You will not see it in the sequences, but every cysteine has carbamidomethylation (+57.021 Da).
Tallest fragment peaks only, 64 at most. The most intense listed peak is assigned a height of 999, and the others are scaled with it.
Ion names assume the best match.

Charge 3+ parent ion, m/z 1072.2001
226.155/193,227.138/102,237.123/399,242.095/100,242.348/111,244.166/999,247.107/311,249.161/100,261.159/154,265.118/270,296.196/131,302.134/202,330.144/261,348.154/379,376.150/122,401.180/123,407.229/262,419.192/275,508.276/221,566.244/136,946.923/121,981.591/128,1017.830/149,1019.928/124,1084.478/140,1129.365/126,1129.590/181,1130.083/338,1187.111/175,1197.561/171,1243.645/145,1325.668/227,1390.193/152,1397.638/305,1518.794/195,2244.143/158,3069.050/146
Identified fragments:
y2 244.166
y3 407.229
y4 508.276
y19^2+ 1129.590
y20^2+ 1187.111
y21^2+ 1243.645
b2 265.118
b5 566.244
y2-H2O 226.155
y2-NH3 227.138
b2-H2O 247.107
b3-H2O 348.154
b4-H2O 419.192
a2 237.123
internal IF 261.159
internal TAE 302.134
y19^2+ M+1 1130.083
Matches:
1) YTTAEYIDSLQSFEIRDSDIFLVTYPK (high, 90%)
Calculated monoisotopic mass: 3213.5758 Da; Error: +0.8 ppm; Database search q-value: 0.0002; Organism: Sparus aurata; Residues whose order the peaks leave open: Y1-T2, T3-E5, S9-V23, P26-K27

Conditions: Derived from Sparus aurata. The peptides result from digestion with trypsin. Measured on Q Exactive.